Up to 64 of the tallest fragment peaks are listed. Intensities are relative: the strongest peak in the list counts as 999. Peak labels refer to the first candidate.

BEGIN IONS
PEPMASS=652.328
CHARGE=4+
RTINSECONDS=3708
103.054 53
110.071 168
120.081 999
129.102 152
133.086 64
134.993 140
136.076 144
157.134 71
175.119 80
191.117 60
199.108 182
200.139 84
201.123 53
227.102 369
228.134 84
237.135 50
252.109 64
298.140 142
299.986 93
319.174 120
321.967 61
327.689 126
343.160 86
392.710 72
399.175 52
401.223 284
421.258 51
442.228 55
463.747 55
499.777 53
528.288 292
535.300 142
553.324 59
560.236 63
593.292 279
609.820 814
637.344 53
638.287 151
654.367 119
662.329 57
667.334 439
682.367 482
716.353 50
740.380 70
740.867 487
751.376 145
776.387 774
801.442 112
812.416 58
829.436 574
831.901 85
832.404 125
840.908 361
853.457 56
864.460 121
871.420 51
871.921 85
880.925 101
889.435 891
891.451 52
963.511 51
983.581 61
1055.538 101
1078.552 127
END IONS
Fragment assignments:
- imm H, 110.071
- imm F, 120.081
- imm Y, 136.076
- a2, 157.134
- y1, 175.119
- internal PE-CO, 199.108
- internal LS, 201.123
- internal PE, 227.102
- internal VH, 237.135
- internal HN, 252.109
- internal PEA, 298.140
- internal HNF, 399.175
- b4, 421.258
- b8^2, 463.747
- y8^2, 499.777
- y9^2, 528.288
- b5, 535.300
- internal PEAFD, 560.236
- y15^3, 593.292
- y10^2, 609.820
- y11^2, 667.334
- b6, 682.367
- y6-NH3, 740.380
- y12^2, 740.867
- y13^2, 776.387
- a7, 801.442
- b7-NH3, 812.416
- b7, 829.436
- y14-H2O^2, 831.901
- y14-H2O^2 isotope, 832.404
- y14^2, 840.908
- y7-NH3, 853.457
- y15-NH3^2, 880.925
- y15^2, 889.435
- b9, 1055.538
Suggested sequence: ALVHNFFPEAFDYGQLSPQNRR - near certain
Elemental formula: C119H172N34O33; Source protein: Smoothelin (SMTN, P53814); Protein positions: 836-857; Protein's organism: Homo sapiens; Neutral mass: 2605.283 Da; Residues the ladder does not order: A1-H4, Q15-R21

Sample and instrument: organism=Homo sapiens. The sample: run type: fraction series; material: ureter tissue; clinical group: healthy; extract: whole tissue protein extract, OFFGel isoelectric focusing prefractionation, tryptic digest; method: Q Exactive, 120 min reversed-phase gradient, DDA; fraction: OFFGel fraction 7. Fragmentation used: HCD.